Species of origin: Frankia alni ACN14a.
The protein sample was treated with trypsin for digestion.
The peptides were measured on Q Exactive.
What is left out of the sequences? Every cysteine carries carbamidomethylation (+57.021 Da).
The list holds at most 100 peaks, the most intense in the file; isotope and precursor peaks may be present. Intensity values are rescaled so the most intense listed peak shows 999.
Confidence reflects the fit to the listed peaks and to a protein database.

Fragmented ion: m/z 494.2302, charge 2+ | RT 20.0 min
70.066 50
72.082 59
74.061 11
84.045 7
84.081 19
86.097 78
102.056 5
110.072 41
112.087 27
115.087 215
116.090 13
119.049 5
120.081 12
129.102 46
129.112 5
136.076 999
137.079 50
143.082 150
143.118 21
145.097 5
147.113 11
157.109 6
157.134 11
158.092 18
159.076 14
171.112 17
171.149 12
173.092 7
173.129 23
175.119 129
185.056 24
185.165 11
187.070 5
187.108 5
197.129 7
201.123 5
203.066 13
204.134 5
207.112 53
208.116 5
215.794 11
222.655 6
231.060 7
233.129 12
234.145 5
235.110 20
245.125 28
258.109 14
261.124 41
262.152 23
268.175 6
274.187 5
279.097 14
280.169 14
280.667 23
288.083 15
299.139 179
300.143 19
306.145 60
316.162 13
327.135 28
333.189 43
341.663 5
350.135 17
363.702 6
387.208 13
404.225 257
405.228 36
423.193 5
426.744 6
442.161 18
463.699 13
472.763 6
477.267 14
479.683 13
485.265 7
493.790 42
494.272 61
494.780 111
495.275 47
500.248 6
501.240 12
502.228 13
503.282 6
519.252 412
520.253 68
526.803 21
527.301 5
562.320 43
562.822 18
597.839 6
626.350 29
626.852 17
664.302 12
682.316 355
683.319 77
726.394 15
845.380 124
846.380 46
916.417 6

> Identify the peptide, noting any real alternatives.
AAYYDAASR (prob. 0.99)

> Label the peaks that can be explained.
175.119: y1
262.152: y2
333.189: y3
404.225: y4
519.252: y5
682.316: y6
341.663: y6++
845.380: y7
423.193: y7++
916.417: y8
143.082: b2
306.145: b3
157.109: y1-H2O
158.092: y1-NH3
245.125: y2-NH3
316.162: y3-NH3
501.240: y5-H2O
502.228: y5-NH3
664.302: y6-H2O
115.087: a2
159.076: int. AS
187.070: int. DA
207.112: int. AY-CO
235.110: int. AY
258.109: int. DAA
279.097: int. YD
299.139: int. YY-CO
327.135: int. YY
350.135: int. YDA
442.161: int. YYD
112.087: imm R-NH3
129.112: imm R
136.076: imm Y
116.090: a2 iso1
137.079: imm Y iso1
208.116: int. AY-CO iso1
300.143: int. YY-CO iso1
405.228: y4 iso1
520.253: y5 iso1
683.319: y6 iso1
846.380: y7 iso1